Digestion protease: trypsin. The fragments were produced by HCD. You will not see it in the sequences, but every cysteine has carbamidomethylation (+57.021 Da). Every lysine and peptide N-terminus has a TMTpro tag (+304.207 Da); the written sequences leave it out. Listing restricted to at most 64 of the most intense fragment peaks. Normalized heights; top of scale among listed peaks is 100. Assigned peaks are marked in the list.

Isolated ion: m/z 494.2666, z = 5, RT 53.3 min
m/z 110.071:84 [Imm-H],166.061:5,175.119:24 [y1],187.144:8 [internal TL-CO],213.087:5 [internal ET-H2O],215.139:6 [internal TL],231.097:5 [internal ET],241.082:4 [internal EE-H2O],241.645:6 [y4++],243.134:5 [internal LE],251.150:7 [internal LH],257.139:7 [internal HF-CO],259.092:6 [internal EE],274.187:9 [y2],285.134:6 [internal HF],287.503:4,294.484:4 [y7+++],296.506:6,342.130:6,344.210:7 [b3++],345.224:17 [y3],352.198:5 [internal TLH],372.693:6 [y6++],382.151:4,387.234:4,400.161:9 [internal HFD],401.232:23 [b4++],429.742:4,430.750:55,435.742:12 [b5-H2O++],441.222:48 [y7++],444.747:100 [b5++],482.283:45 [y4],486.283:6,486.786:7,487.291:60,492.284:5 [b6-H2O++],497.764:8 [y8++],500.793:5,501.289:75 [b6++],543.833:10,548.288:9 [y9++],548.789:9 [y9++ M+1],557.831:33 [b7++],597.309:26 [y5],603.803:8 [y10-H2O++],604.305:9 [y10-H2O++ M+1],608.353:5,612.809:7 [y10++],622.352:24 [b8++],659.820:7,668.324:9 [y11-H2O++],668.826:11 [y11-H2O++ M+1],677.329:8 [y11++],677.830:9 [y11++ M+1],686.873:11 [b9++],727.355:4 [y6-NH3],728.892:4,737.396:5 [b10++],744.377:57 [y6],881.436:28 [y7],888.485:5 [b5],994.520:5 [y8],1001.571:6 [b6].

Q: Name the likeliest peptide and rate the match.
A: RPENSLLEETLHFDHAVR
Confidence in the match: 0.99

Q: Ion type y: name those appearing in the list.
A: y1, y2, y3, y4, y5, y6, y7, y8, y9, y10 and y11.

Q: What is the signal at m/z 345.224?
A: Peak m/z 345.224 -> y3: the last 3 residues (AVR), charge 1+.